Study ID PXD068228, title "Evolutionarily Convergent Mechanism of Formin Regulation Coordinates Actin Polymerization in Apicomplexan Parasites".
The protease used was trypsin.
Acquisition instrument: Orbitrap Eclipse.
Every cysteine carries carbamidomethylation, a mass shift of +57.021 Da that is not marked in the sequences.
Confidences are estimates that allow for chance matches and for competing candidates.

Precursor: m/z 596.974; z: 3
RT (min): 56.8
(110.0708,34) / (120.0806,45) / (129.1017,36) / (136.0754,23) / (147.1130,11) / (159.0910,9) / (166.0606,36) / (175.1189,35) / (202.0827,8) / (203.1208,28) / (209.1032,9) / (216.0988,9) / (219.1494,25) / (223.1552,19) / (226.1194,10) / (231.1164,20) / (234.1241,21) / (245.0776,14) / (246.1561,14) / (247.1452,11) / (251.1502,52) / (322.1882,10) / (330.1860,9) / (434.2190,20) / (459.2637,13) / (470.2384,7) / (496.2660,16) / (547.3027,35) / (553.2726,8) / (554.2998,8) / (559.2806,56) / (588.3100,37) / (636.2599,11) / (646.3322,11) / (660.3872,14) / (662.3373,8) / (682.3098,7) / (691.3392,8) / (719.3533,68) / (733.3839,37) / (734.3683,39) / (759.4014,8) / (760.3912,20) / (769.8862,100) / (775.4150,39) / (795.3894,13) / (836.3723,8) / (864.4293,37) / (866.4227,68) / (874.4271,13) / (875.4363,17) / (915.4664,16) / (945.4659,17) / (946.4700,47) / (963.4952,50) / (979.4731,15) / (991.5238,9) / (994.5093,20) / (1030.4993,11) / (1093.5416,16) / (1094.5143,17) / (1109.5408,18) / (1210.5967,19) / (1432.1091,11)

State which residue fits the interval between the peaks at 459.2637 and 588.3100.
The peaks are 129.0463 apart, matching glutamate (E) with residue mass 129.0426.

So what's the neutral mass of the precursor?
It comes to 1787.900 Da, via (m/z − 1.00728) × 3.

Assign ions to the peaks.
175.1189 = y1, 246.1561 = y2, 459.2637 = y4, 588.3100 = y5, 719.3533 = y6, 866.4227 = y7, 994.5093 = y8, 1109.5408 = y9, 1210.5967 = y10, 662.3373 = y11++, 734.3683 = y13++, 769.8862 = y14++, 559.2806 = y15+++, 251.1502 = b2, 322.1882 = b3, 795.3894 = b8, 223.1552 = a2, 209.1032 = HA internal, 216.0988 = AGS internal, 110.0708 = imm. H, 120.0806 = imm. F

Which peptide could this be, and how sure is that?
IHAGSLTDKFMENVAR 99%